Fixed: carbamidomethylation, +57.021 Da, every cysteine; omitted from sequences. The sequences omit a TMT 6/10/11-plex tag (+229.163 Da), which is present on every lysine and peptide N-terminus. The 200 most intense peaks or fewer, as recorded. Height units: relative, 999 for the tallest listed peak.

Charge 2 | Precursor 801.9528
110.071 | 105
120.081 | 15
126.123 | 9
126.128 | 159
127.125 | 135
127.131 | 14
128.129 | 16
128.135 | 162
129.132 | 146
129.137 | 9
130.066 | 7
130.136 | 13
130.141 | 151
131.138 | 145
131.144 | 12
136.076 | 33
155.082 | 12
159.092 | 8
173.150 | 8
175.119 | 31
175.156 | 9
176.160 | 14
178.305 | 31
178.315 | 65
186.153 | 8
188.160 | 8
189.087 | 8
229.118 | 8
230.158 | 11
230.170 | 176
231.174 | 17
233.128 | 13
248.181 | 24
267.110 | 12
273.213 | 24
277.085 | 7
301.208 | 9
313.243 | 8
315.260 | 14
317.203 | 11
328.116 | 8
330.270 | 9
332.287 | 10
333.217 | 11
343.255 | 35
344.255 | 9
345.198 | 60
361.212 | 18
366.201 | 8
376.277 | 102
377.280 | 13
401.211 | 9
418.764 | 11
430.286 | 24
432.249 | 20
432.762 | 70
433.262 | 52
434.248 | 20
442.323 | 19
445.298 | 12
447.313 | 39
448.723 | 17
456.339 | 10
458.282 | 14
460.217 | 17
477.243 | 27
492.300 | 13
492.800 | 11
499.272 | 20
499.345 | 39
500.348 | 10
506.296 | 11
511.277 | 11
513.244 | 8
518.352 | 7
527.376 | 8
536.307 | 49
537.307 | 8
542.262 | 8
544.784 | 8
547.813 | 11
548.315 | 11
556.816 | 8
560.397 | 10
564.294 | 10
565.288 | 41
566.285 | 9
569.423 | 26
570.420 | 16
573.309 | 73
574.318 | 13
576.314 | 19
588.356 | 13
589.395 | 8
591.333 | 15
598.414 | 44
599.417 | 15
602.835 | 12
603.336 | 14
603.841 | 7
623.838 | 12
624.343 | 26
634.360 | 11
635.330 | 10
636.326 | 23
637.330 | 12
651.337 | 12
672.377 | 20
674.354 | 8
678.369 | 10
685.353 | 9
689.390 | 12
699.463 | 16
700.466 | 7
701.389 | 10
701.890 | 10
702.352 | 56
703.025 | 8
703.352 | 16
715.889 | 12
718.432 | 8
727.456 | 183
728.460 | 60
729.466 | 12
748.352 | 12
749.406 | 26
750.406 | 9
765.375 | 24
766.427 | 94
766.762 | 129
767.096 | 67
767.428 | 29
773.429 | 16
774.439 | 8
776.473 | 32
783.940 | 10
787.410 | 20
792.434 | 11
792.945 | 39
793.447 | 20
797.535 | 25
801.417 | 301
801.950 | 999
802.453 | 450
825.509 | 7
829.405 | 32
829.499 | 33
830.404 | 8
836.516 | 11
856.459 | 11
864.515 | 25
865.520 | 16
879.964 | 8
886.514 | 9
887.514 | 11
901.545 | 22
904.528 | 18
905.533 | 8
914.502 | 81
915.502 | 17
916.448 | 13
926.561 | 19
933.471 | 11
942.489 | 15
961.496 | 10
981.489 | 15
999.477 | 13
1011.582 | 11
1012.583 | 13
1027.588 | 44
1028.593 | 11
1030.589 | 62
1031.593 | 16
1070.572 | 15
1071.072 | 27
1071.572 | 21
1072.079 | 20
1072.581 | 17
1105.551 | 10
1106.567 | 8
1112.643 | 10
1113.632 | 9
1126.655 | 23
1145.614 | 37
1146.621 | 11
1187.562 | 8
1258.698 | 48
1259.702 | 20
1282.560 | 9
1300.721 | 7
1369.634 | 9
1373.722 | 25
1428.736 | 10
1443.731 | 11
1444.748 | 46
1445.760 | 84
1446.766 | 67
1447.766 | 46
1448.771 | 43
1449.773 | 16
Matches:
* DIDEVILVGGSTR (99%)
Modifications: only the fixed ones
Molecular formula: C66[13C]4H120N17[15N]O24
Calculated mass: 1601.8827 Da
Precursor error: +5.2 ppm
Share of listed intensity explained: 50%
Bond coverage: 8 of 12
Order not fixed by the main ion series: V5-I6, G9-T12
Fragment ions:
126.123  reporter ion
126.128  reporter ion
127.125  reporter ion
127.131  reporter ion
128.129  reporter ion
128.135  reporter ion
129.132  reporter ion
129.137  reporter ion
130.136  reporter ion
130.141  reporter ion
131.138  reporter ion
131.144  reporter ion
175.119  y1
230.170  tag ion
231.174  tag ion isotope
317.203  a1
345.198  b1
430.286  a2
458.282  b2
460.217  y5-NH3
477.243  y5
573.309  b3
574.318  b3 isotope
576.314  y6
674.354  a4
689.390  y7
702.352  b4
703.352  b4 isotope
792.945  prec-H2O^2+
793.447  prec-H2O^2+ isotope
801.950  prec^2+
802.453  prec^2+ isotope
886.514  a6
901.545  y9
914.502  b6
915.502  b6 isotope
1012.583  y10-H2O
1027.588  b7
1028.593  b7 isotope
1030.589  y10
1031.593  y10 isotope
1126.655  b8
1145.614  y11
1146.621  y11 isotope
1258.698  y12
1259.702  y12 isotope

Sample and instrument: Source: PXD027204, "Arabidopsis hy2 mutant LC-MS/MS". The sample originates from Arabidopsis thaliana. Proteolysis was carried out with trypsin. The mass spectrometer used was Orbitrap Fusion Lumos, with HCD as the fragmentation method.